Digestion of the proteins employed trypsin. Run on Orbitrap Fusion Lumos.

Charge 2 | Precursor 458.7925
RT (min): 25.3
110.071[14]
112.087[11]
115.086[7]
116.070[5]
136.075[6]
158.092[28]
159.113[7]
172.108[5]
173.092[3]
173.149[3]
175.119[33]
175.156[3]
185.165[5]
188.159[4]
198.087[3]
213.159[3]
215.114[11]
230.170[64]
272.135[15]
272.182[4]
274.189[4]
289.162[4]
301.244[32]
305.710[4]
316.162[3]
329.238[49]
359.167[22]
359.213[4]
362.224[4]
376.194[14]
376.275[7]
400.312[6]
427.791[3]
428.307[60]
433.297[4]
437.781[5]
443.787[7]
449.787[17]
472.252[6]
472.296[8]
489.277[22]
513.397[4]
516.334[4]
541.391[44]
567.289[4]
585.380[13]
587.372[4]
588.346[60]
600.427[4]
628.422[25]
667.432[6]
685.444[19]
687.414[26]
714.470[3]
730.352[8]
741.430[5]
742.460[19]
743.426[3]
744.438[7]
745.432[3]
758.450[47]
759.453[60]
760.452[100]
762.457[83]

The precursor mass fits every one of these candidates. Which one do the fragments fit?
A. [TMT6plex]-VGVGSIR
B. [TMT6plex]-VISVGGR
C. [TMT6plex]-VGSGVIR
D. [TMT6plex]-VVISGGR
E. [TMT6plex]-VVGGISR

D, peptide [TMT6plex]-VVISGGR.

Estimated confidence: 0.99
Marked peaks:
- 230.170: intact tag
- 428.307: b2
- 588.346: y6
- 329.238: b1
- 541.391: b3
- 175.119: y1
- 301.244: a1
- 158.092: y1-17
- 628.422: b4
- 359.167: y4-17
- 489.277: y5
- 685.444: b5
- 742.460: b6
- 449.787: p-18^2+
- 272.135: y3-17
- 376.194: y4
- 112.087: imm R-17
- 215.114: y2-17
- 667.432: b5-18
- 400.312: a2
- 472.252: y5-17
- 185.165: VI-28 internal
- 600.427: a4
- 289.162: y3
- 513.397: a3
- 714.470: a6
- 213.159: VI internal